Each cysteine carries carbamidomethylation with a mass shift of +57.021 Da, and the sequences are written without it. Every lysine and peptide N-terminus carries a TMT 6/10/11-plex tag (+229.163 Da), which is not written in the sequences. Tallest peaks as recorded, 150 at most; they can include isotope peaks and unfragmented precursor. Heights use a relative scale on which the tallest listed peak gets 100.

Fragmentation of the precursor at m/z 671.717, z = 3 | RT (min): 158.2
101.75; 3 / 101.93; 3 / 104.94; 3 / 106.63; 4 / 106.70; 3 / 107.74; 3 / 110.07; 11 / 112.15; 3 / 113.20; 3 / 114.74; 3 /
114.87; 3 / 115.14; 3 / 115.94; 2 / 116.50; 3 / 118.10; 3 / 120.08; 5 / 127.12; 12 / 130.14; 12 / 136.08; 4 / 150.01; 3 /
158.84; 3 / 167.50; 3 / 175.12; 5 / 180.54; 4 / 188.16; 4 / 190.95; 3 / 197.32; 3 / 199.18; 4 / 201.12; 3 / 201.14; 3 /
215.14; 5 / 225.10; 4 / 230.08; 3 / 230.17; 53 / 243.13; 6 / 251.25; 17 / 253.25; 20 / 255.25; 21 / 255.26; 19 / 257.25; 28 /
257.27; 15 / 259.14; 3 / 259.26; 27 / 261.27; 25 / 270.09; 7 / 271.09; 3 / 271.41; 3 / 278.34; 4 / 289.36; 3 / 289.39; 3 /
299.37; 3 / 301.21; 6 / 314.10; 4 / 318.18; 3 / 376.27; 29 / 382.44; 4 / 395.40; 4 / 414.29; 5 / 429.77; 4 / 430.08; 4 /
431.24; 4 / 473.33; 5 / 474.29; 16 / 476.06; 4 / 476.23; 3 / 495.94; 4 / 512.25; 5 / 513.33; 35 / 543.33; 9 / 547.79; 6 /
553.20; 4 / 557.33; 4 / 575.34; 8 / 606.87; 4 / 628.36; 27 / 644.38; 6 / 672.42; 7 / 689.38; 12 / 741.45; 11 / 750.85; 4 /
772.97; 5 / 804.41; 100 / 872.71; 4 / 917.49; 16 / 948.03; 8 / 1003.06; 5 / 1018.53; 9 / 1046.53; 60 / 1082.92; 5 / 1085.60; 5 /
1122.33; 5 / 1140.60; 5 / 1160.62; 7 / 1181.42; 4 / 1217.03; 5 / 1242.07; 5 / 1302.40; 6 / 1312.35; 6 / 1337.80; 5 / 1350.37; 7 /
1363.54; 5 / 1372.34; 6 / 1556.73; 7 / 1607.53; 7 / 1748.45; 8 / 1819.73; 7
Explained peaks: 376.27 -> y1 +K, 513.33 -> y2 +H, 628.36 -> y3 +D, 741.45 -> y4 +I, 474.29 -> b2 +PF, 575.34 -> b3 +T, 689.38 -> b4 +N, 804.41 -> b5 +D, 917.49 -> b6 +I, 1046.53 -> b7 +E, 557.33 -> b3-H2O, 1018.53 -> a7, 110.07 -> immonium H, 120.08 -> immonium F, 230.17 -> intact tag, 127.12 -> reporter ion, 130.14 -> reporter ion
Candidate peptides:
1. PFTNDIEIIIDHK [99%]
Theoretical neutral mass: 2012.1348 Da
Intensity explained: 44%
Backbone bonds with an ion: 10 of 12
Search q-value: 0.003
Precursor neutral mass: 2012.129 Da
Order not shown by the fragments: P1-F2

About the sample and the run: The specimen is from Mytilus galloprovincialis. The enzyme used for digestion was trypsin. For these measurements the instrument was LTQ Orbitrap Elite.